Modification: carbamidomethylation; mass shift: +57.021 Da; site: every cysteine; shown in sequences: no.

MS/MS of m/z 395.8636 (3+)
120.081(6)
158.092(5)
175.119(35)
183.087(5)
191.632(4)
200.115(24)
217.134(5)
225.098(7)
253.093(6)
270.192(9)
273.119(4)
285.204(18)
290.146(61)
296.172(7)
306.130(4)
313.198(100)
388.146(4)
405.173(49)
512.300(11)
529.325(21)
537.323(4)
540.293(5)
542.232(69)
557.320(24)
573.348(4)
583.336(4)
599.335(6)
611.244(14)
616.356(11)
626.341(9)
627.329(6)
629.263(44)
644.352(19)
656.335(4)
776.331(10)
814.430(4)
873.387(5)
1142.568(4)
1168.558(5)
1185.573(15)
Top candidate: [+43.0058]-RIPFSHDDR (prob. 90%)
Mods: carbamylation on the N-terminus
Formula: C50H76N18O16
Precursor error: +0.3 ppm
Backbone bonds with an ion: 8 of 8
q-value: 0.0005
Order not fixed by the main ion series: none
Fragment assignments: y1 (175.12), y2 (290.15), y3 (405.17), y4 (542.23), y5 (629.26), y6 (776.33), y7 (873.39), b1 (200.12), b2 (313.20), b4 (557.32), b5 (644.35), y1-17 (158.09), y2-17 (273.12), y3-17 (388.15), y5-18^2 (306.13), b2-17 (296.17), b4-17 (540.29), b5-18 (626.34), b5-17 (627.33), a2 (285.20), a4 (529.33), a5 (616.36), p (1185.57), SH internal (225.10), HD internal (253.09), imm. F (120.08)

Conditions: The study's record names Spodoptera frugiperda and Trichoplusia ni. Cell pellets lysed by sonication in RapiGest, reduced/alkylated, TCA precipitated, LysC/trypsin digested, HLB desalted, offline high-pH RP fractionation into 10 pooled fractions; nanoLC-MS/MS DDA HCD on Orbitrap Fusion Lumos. Conditions of this sample: strain: High Five; material: cells; extract: tryptic peptides, high pH reversed-phase prefractionated; method: MaxQuant Andromeda peak list, HCD FTMS. Protein cleavage by trypsin. Peaks come from MaxQuant's processed lists, in which most multiply charged fragments are given as 1+.